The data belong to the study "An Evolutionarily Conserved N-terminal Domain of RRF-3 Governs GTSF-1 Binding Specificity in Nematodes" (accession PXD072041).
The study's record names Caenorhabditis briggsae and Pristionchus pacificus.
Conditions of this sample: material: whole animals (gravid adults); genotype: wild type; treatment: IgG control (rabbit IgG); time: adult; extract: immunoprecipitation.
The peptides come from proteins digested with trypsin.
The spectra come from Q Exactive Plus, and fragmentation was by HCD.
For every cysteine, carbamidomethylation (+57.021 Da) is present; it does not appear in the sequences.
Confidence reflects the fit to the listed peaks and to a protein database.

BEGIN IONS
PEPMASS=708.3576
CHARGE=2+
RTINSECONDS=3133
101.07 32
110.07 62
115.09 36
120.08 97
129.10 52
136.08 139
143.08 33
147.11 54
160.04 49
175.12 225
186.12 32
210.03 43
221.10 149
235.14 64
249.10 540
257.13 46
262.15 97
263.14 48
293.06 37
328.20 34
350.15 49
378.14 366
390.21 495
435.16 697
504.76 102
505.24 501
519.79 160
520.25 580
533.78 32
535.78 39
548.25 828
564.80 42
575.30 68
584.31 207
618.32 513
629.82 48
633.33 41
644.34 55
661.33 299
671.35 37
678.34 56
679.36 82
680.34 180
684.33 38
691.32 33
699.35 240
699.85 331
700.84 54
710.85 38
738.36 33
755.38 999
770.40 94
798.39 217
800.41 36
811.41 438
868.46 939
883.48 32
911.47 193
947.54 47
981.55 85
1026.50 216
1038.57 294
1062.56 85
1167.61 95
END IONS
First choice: (-17.03)-QHEGILHIDQSR
Reliability: confident
Alternatives: none close
Modified residues: cyclisation to pyroglutamate on the N-terminus; Mass error: +3.8 ppm; Explained intensity: 81%; Backbone bonds with an ion: 10 of 11; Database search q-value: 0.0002; Protein match: Basement membrane-specific heparan sulfate proteoglycan core protein (WBGene00099475, A0A8R1YA67); Protein positions: 2204-2215; Protein's organism: Pristionchus pacificus; Neutral mass: 1414.701 Da; Residues the ladder does not order: Q1-H2
Ions assigned: 175.12 y(1) | 262.15 y(2) | 390.21 y(3) | 505.24 y(4) | 618.32 y(5) | 755.38 y(6) | 868.46 y(7) | 981.55 y(8) | 1038.57 y(9) | 519.79 y(9)++ | 1167.61 y(10) | 584.31 y(10)++ | 249.10 b(2) | 378.14 b(3) | 435.16 b(4) | 548.25 b(5) | 661.33 b(6) | 798.39 b(7) | 911.47 b(8) | 1026.50 b(9) | 738.36 y(6)-NH3 | 575.30 y(10)-H2O++ | 221.10 a(2) | 350.15 a(3) | 520.25 a(5) | 633.33 a(6) | 770.40 a(7) | 883.48 a(8) | 699.35 parent-H2O++ | 699.85 parent-NH3++ | 101.07 imm. Q | 110.07 imm. H